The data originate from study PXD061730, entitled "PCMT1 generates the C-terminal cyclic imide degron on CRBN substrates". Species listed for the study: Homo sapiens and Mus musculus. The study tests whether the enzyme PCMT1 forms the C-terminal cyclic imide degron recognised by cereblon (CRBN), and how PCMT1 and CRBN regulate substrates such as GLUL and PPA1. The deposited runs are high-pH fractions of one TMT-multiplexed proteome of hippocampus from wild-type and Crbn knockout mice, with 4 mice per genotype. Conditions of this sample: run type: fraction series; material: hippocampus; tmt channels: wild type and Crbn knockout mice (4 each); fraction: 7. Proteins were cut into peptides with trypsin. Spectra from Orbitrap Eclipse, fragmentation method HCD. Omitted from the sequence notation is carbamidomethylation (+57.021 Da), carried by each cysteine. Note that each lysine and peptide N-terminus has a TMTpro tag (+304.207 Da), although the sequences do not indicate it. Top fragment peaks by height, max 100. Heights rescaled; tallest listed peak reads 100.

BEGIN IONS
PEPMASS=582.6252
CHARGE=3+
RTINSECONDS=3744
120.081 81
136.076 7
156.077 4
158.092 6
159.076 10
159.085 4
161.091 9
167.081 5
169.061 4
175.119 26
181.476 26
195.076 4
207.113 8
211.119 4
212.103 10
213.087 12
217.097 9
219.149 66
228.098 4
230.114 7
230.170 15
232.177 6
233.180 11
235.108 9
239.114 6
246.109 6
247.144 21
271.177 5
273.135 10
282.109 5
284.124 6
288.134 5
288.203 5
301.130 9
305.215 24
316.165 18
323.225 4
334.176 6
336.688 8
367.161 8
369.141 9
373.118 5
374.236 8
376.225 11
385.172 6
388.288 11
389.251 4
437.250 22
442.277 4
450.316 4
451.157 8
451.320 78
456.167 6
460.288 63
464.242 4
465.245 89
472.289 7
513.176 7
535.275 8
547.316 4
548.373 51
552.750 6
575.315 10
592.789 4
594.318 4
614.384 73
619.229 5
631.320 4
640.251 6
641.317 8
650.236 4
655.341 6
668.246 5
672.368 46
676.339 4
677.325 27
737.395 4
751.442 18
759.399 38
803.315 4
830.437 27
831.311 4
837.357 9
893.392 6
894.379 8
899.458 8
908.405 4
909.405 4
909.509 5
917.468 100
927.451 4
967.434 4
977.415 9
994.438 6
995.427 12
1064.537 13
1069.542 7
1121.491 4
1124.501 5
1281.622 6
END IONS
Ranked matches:
1. CPN(+0.98)CGTHYK, probability 0.99
Molecular formula: C62[13C]14H118N16[15N]4O22S2
Theoretical neutral mass: 1744.8522 Da
Error: +0.9 ppm
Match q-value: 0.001
Residues the ladder does not order: none
Fragment annotation: immonium Y (136.076) | tag ion (305.215) | int PN(+0.98)C (373.118) | y3²⁺ (376.225) | a1 (437.250) | y1 (451.320) | int CGTH (456.167) | b1 (465.245) | y6²⁺ (535.275) | y7²⁺ (592.789) | y2 (614.384) | y8²⁺ (641.317) | int PN(+0.98)CGTH (668.246) | b3 (677.325) | y3 (751.442) | b4 (837.357) | b5 (894.379) | y5 (909.509) | a6 (967.434) | b6-H2O (977.415) | b6 (995.427) | y6 (1069.542) | y8 (1281.622)